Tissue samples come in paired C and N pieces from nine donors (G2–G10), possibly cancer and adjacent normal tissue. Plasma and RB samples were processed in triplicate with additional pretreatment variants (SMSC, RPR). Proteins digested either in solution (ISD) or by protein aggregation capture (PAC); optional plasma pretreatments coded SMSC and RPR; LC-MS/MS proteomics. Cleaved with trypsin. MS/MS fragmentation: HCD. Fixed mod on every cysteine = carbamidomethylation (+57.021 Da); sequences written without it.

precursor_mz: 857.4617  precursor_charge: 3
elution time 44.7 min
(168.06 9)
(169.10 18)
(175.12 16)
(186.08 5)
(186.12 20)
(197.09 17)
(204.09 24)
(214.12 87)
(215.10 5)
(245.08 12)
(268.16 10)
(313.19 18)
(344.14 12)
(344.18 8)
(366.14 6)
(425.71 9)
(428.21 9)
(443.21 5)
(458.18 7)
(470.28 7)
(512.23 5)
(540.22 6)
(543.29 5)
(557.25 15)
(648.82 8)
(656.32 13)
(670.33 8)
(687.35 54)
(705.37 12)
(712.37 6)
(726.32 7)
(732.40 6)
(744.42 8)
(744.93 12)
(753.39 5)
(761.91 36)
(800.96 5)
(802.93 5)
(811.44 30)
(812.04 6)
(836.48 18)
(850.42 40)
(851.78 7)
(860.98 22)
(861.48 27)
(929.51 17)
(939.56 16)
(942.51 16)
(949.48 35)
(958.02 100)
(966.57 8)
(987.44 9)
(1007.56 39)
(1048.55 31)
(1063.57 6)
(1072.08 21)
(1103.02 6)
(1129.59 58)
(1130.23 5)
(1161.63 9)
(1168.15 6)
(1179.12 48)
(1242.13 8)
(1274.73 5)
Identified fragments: 175.12 (y1 +R), 687.35 (y5), 344.18 (y5(2+)), 850.42 (y6 +Y), 425.71 (y6(2+)), 949.48 (y7 +V), 1048.55 (y8 +V), 1161.63 (y9 +L), 1274.73 (y10 +L), 744.42 (y12(2+) +GR), 800.96 (y13(2+) +L), 836.48 (y14(2+) +A), 929.51 (y16(2+) +GE), 958.02 (y17(2+) +G), 1007.56 (y18(2+) +V), 1072.08 (y19(2+) +E), 1129.59 (y20(2+) +D), 1179.12 (y21(2+) +V), 214.12 (b2 +VN), 313.19 (b3 +V), 428.21 (b4 +D), 557.25 (b5 +E), 656.32 (b6 +V), 648.82 (b13(2+)), 705.37 (b14(2+) +L), 761.91 (b15(2+) +L), 811.44 (b16(2+) +V), 860.98 (b17(2+) +V), 942.51 (b18(2+) +Y), 670.33 (y5-NH3), 1063.57 (y19-NH3(2+)), 197.09 (b2-NH3), 540.22 (b5-NH3), 753.39 (b15-NH3(2+)), 802.93 (b16-NH3(2+)), 186.12 (a2), 851.78 (precursor-NH3(3+)), 215.10 (int. VD), 245.08 (int. DE), 344.14 (int. VDE), 443.21 (int. VDEV), 458.18 (int. NVDE), 744.93 (y12(2+) iso1), 861.48 (b17(2+) iso1)
Match: VNVDEVGGEALGRLLVVYPWTQR [99%]
Elemental formula: C116H184N32O34 | Monoisotopic mass: 2569.3653 Da | Precursor mass error: -0.8 ppm | Bond coverage: 16 of 22 | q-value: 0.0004